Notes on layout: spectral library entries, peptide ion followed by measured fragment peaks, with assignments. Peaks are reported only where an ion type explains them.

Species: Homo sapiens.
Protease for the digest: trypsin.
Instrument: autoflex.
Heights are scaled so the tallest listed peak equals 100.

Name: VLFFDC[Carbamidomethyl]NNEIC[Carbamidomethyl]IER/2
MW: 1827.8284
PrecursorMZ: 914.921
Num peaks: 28
213.157 14 b2
304.164 7 y2
360.226 36 b3
410.166 7 int(FFD)
417.242 20 y3
507.291 20 b4
523.254 10 int(LFFD)
577.273 100 y4
622.319 24 b5
661.774 8 y10²⁺
690.356 51 y5
735.303 15 y11²⁺
735.808 17 y11²⁺+i
782.351 7 b6
800.328 7 y12-NH3²⁺
801.379 6 y6-H2O
808.844 67 y12²⁺
809.345 74 y12²⁺+i
819.393 13 y6
865.382 8 y13²⁺
896.385 7 b7
906.401 14 prec-NH3²⁺
933.448 46 y7
1010.430 7 b8
1047.490 47 y8
1207.524 24 y9
1322.535 29 y10
1469.609 18 y11
Confidence in the match: very high

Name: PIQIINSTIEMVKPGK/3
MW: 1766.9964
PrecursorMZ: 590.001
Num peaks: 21
211.145 14 b2
301.184 35 y3
339.204 12 b3
374.172 20 int(IEM)
385.713 28 y7-H2O²⁺
429.279 42 y4
452.284 81 b4
528.352 27 y5
565.366 30 b5
602.311 15 y11²⁺
659.389 42 y6
661.387 14 b6-H2O
679.407 12 b6
706.409 10 y13-H2O²⁺
770.932 16 y14-NH3²⁺
771.418 12 y7-NH3
788.432 100 y7
849.486 23 b8-H2O
901.510 21 y8
1002.553 9 y9
1089.615 10 y10
Confidence in the match: very high